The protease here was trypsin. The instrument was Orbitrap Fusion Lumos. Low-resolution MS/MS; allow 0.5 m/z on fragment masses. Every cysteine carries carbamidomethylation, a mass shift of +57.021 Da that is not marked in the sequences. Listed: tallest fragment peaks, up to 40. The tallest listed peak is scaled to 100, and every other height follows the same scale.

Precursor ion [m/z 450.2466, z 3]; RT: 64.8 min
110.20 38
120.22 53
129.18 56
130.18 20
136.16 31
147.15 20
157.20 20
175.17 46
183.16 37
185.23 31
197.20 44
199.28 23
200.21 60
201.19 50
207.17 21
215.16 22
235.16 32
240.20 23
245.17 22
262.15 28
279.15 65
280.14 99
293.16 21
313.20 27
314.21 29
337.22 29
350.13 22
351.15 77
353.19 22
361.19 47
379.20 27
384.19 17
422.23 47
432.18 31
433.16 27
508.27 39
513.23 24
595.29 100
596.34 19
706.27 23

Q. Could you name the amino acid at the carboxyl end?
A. Arginine (R)

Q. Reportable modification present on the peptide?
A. No, none to report.

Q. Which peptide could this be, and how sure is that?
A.
* AQIAELQSFVSR 99%

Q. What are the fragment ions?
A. 120.22 immonium F | 157.20 y1-H2O or b3²⁺ | 175.17 y1 | 200.21 b2 | 245.17 y2-NH3 | 262.15 y2 | 313.20 b3 | 353.19 y6-H2O²⁺ | 361.19 y3 | 384.19 b4 | 508.27 y4 | 513.23 b5 | 595.29 y5 | 596.34 y5 isotope

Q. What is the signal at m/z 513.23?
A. That's b5 at m/z 513.23, in other words the first 5 residues (AQIAE), charge 1+.

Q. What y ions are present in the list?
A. y1, y2, y3, y4 and y5.

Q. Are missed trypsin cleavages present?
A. It has none.